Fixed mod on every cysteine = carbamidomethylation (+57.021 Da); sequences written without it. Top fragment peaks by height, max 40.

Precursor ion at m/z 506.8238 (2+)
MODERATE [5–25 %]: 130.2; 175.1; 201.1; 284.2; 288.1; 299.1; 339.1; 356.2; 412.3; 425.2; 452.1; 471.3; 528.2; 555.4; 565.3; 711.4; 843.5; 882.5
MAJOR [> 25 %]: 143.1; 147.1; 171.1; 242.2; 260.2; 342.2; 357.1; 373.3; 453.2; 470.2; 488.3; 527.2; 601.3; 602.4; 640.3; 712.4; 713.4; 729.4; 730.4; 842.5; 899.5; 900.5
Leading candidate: LGLQLDILK
Assignment confidence: 0.99
Close rivals: none
Modified residues: none | Explained intensity: 69% | Cleavages seen: 8 of 8 | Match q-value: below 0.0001 | Protein match: Band 7 protein (Tery_0314, Q119N4) | Residues: 206-214 | Species: Trichodesmium erythraeum | Observed mass: 1011.633 Da
Marked peaks: 147.1 [y1], 260.2 [y2], 373.3 [y3], 488.3 [y4], 601.3 [y5], 729.4 [y6], 842.5 [y7], 899.5 [y8], 171.1 [b2], 284.2 [b3], 412.3 [b4], 640.3 [b6], 130.2 [y1-NH3], 242.2 [y2-H2O], 470.2 [y4-H2O], 711.4 [y6-H2O], 882.5 [y8-NH3], 143.1 [a2], 356.2 [y3-NH3 or y6-H2O 2+], 602.4 [y5 iso1], 730.4 [y6 iso1], 843.5 [y7 iso1], 900.5 [y8 iso1]

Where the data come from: This sample is of Trichodesmium erythraeum IMS101 origin. Conditions of this sample: strain: IMS101. The proteins had been digested by trypsin. Instrument of acquisition: Orbitrap Fusion. Fragment tolerance: 0.5 m/z.